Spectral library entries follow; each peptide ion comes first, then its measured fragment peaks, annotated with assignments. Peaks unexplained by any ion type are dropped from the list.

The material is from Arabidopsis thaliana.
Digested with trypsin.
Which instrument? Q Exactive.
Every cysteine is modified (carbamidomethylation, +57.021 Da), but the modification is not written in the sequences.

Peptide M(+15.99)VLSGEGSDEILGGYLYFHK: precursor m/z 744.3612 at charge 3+
431.24;14 y3
549.30;4 y9²⁺
594.31;13 y4
633.29;4 b6
707.39;11 y5
870.44;4 y6
874.37;5 b9-H2O
892.38;11 b9
927.48;20 y7
936.44;9 y17²⁺
984.50;100 y8
1003.41;4 b10-H2O
1021.41;29 b10
1097.58;75 y9
1134.49;7 b11
1210.67;19 y10
1339.71;13 y11
Confidence: 99%

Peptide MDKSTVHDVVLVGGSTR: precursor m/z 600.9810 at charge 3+
420.22;8 y4
457.71;86 b8²⁺
477.24;86 y5
498.24;6 b9-H2O²⁺
507.24;53 b9²⁺
556.78;33 b10²⁺
570.31;11 y11²⁺
576.31;90 y6
613.31;16 b11²⁺
689.40;100 y7
713.88;10 y14²⁺
777.93;15 y15²⁺
788.47;57 y8
835.45;19 y16²⁺
887.53;21 y9
914.41;10 b8
1002.56;30 y10
1013.47;17 b9
1112.54;25 b10
1139.61;19 y11
Confidence: 99%